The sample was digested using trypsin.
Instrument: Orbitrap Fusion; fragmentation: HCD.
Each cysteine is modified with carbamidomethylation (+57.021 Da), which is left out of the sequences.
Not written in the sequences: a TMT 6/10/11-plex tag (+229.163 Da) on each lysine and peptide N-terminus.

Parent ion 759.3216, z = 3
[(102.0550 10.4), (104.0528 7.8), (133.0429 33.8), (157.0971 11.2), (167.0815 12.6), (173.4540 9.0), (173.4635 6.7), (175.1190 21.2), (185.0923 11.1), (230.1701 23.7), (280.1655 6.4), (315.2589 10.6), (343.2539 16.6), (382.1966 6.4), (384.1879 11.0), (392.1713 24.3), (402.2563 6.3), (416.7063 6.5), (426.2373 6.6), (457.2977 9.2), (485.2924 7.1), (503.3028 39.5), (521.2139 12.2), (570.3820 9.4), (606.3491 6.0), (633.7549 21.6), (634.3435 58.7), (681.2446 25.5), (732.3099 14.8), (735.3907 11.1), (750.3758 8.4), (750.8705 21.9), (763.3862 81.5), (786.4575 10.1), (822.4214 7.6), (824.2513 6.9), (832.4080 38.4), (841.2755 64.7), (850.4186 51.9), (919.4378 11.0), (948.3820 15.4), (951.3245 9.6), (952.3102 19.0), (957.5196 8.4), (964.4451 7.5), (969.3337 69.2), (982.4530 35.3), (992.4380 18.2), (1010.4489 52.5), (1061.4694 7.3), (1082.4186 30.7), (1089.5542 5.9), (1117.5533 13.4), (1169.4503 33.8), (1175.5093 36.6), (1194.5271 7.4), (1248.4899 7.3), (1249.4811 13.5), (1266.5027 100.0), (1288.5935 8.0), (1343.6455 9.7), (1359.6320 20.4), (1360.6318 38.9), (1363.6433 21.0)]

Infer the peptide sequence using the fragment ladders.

Precursor (3+) at m/z 759.3216: neutral mass 2274.943 Da.

Reading from the C-terminal end, the y series starts at water plus a proton (19.018):
y1 175.1190: +156.1012 = R
y3 392.1713: +217.0523 = a mass that would fit C(+57.02) + G
y4 521.2139: +129.0426 = E
y5 681.2446: +160.0307 = C(+57.02)
y6 841.2755: +160.0309 = C(+57.02)
y7 969.3337: +128.0582 = Q
y8 1082.4186: +113.0849 = L/I
y9 1169.4503: +87.0317 = S
y10 1266.5027: +97.0524 = P
Remaining mass between the last y ion and MH+: 1009.45 = unidentified residues

b-ion ladder, read starting at the N-terminus, from a single proton (1.007):
b2 402.2563: +401.2490 = a mass that would fit A + T, after taking off the terminal +229.16
b3 503.3028: +101.0465 = T
b4 634.3435: +131.0407 = M
b5 763.3862: +129.0427 = E
b6 850.4186: +87.0324 = S
b7 1010.4489: +160.0303 = C(+57.02)
b9 1194.5271: +184.0782 = a mass that would fit P + S

So far the sequence reads <401.2490>TMESCPSLQCCE<217.0523>R, with masses in place of the unread parts. Mass does not tell L from I, so L stands for either.

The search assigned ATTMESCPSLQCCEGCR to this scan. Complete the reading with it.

401.2490 = (+229.16)-AT (calculated 401.248)
217.0523 = GC(+57.02) (calculated 217.052)
Total: 2274.936 Da calculated, 2274.943 Da from the precursor.

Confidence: 0.99
Fragment ions: 102.0550 [imm. E], 104.0528 [imm. M], 133.0429 [imm. C(cam)], 157.0971 [int. PS-CO], 167.0815 [int. PS-H2O], 175.1190 [y1], 185.0923 [int. PS], 230.1701 [tag ion], 392.1713 [y3], 402.2563 [b2], 426.2373 [int. PSLQ], 485.2924 [b3-H2O], 503.3028 [b3], 521.2139 [y4], 606.3491 [a4], 633.7549 [y10++], 634.3435 [b4], 681.2446 [y5], 735.3907 [a5], 763.3862 [b5], 822.4214 [a6], 824.2513 [y6-NH3], 832.4080 [b6-H2O], 841.2755 [y6], 850.4186 [b6], 951.3245 [y7-H2O], 952.3102 [y7-NH3], 969.3337 [y7], 982.4530 [a7], 992.4380 [b7-H2O], 1010.4489 [b7], 1082.4186 [y8], 1169.4503 [y9], 1194.5271 [b9], 1248.4899 [y10-H2O], 1249.4811 [y10-NH3], 1266.5027 [y10]
Apparently also in the isolation window: INISEGNCPER (2+), giving 457.2977 [b2], 570.3820 [b3], 732.3099 [y6], 786.4575 [b5], 948.3820 [y8], 957.5196 [b7], 1061.4694 [y9], 1117.5533 [b8], 1175.5093 [y10], 1343.6455 [b10]